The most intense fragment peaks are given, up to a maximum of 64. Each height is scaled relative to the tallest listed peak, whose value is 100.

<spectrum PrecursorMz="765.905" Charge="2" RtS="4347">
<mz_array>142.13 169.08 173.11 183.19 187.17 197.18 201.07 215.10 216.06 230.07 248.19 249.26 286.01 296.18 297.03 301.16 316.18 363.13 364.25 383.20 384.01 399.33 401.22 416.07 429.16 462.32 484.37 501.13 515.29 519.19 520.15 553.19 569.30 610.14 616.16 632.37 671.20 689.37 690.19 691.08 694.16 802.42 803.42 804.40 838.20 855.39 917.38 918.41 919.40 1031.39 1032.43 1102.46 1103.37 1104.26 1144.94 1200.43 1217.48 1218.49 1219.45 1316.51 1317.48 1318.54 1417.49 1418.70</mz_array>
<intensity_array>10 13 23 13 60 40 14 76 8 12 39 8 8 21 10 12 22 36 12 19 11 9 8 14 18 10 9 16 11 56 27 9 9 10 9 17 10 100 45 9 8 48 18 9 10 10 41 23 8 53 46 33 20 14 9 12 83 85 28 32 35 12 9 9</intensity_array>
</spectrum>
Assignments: {"y2 +TK": 248.19, "y3 +D": 363.13, "y4 +V": 462.32, "y5 +G": 519.19, "y6 +L": 632.37, "y7 +G": 689.37, "y8 +I": 802.42, "y9 +D": 917.38, "y10 +N": 1031.39, "y11 +A": 1102.46, "y12 +D": 1217.48, "y13 +V": 1316.51, "b2 +LT": 215.10, "b4 +VD": 429.16, "y2-H2O": 230.07, "y5-H2O": 501.13, "b3-H2O": 296.18, "a2": 187.17, "a3": 286.01, "a4": 401.22, "y3 iso1": 364.25, "y7 iso1": 690.19, "y8 iso1": 803.42, "y9 iso1": 918.41, "y11 iso1": 1103.37}
Leading candidate: LTVDANDIGLGVDTK
Confidence: 99%
Molecular formula: C65H111N17O25 | Calculated monoisotopic mass: 1529.7937 Da | Backbone bonds with an ion: 12 of 14 | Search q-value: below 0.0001 | Protein: Copper amine oxidase domain protein (HMPREF0389_01546, D6GTV7) | Protein's organism: Filifactor alocis | Observed mass: 1529.795 Da | Order not fixed by the main ion series: L1-T2, T14-K15

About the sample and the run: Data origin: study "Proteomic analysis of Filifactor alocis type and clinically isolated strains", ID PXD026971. Source organism: Filifactor alocis. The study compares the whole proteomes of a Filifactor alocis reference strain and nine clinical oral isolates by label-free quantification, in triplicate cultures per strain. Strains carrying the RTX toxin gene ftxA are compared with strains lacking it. Protease for the digest: trypsin. Setup: Orbitrap Fusion, HCD. Low-resolution MS/MS; allow 0.5 m/z on fragment masses.